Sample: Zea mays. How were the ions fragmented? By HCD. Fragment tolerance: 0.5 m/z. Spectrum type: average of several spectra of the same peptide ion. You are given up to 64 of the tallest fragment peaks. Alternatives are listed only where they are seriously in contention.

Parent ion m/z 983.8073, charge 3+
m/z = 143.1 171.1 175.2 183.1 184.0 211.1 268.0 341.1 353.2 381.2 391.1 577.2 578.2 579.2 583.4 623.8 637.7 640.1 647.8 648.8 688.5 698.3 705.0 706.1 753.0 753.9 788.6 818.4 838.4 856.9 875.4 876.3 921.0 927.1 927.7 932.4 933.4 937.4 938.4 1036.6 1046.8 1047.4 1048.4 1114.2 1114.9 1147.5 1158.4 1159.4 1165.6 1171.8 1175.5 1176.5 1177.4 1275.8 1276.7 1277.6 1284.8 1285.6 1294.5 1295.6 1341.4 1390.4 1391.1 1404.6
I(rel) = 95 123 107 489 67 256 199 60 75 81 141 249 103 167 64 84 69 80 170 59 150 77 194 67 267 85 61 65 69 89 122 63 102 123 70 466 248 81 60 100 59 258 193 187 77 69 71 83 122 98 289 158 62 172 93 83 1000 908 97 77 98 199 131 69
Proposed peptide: VAPLPEDRPVGGEVEEVQ[Deamidated]DGGLQGESER - 0.95
Monoisotopic mass: 2948.3999 Da; Share of listed intensity explained: 45%; Backbone bonds with an ion: 13 of 27; Order not shown by the fragments: V1-A2, P5-R8, P9-E15, V17-Q18, L22-Q23, G24-E25, S26-E27
Peak labels:
143.1: a2+
171.1: b2+
175.2: y1+
268.0: b3+
381.2: b4+
391.1: y3+
577.2: y5+
578.2: y5+ isotope
818.4: y7+
838.4: b16++
875.4: y8+
876.3: y8+ isotope
927.1: y26+++
932.4: y9+
933.4: y9+ isotope
1036.6: y20++
1047.4: y10+
1048.4: y10+ isotope
1114.2: b22-H2O++ or y21++
1158.4: y11-H2O+
1159.4: y11-NH3+
1284.8: y24++
1341.4: y25++
1390.4: y26++
1404.6: y13+